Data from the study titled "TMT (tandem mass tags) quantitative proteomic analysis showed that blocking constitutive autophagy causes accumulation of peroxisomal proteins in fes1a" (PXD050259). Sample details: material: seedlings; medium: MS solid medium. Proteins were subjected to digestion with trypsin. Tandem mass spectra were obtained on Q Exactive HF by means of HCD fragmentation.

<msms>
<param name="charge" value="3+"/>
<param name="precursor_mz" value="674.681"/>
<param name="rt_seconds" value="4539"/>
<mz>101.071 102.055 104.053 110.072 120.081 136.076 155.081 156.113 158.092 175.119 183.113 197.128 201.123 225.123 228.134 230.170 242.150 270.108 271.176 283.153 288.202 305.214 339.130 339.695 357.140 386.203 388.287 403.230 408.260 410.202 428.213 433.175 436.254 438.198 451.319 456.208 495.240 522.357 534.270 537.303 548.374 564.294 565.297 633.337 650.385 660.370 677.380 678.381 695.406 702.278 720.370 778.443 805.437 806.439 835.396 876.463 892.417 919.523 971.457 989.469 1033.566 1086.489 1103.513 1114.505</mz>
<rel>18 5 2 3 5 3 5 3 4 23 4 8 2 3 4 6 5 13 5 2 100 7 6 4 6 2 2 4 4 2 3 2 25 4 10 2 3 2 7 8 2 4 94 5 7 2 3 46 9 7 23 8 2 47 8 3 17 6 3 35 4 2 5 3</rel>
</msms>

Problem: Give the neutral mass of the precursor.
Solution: Using (m/z − 1.00728) × 3, the mass is 2021.021 Da.

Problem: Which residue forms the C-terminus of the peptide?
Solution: It is arginine (R).

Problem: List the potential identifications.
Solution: [TMTpro]-MELQLNPGDSVMDIR
Confidence: confident, 99%
Other candidates: none found

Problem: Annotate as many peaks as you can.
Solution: 101.071 = imm Q | 102.055 = imm E | 104.053 = imm M | 155.081 = internal PG | 158.092 = y1-NH3 | 175.119 = y1 | 228.134 = internal LN | 242.150 = internal LQ | 270.108 = internal PGD | 271.176 = y2-NH3 | 288.202 = y2 | 305.214 = whole tag | 357.140 = internal PGDS | 386.203 = y3-NH3 | 403.230 = y3 | 408.260 = a1 | 433.175 = internal DSVM | 436.254 = b1 | 438.198 = y8-NH3++ | 456.208 = internal PGDSV | 495.240 = y9++ | 534.270 = y4 | 537.303 = a2 | 565.297 = b2 | 633.337 = y5 | 650.385 = a3 | 660.370 = b3-H2O | 678.381 = b3 | 720.370 = y6 | 778.443 = a4 | 806.439 = b4 | 835.396 = y7 | 892.417 = y8 | 919.523 = b5 | 971.457 = y9-H2O | 989.469 = y9 | 1033.566 = b6 | 1086.489 = y10-NH3 | 1103.513 = y10

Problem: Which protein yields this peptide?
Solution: Clustered mitochondria protein (FMT, F4J5S1), residues 120 to 134; number of other genes with the same peptide: 4.